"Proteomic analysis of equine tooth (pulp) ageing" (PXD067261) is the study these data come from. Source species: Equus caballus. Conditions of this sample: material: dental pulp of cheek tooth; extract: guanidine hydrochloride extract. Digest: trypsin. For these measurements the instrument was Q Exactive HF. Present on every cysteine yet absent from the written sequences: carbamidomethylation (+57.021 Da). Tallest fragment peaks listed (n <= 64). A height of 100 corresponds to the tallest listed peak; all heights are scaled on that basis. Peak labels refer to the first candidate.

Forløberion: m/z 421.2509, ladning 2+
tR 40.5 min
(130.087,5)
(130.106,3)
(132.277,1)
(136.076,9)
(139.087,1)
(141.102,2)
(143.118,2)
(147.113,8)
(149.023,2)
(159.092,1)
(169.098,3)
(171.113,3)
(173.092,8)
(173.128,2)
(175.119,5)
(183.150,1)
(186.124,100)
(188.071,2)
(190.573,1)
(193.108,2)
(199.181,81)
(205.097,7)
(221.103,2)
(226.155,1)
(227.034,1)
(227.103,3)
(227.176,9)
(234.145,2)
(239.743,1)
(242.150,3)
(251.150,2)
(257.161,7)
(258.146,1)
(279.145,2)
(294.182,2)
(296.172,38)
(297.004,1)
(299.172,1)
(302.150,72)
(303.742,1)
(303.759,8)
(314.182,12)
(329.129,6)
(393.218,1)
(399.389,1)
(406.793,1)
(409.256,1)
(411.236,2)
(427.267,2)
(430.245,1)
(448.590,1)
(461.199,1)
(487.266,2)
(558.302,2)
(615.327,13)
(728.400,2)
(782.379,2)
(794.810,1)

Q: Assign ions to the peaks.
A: 143.118 (int. IG-CO), 159.092 (imm(W)), 171.113 (int. IG), 186.124 (int. GK), 199.181 (a2), 205.097 (y1), 226.155 (int. KP), 227.176 (b2), 242.150 (int. IGA), 257.161 (int. AGK), 299.172 (int. IGAG), 302.150 (y2), 314.182 (int. GAGK), 430.245 (y3), 487.266 (y4), 558.302 (y5), 615.327 (y6)

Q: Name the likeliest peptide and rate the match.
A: IIGAGKPW, probability 99%

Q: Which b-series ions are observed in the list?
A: b2.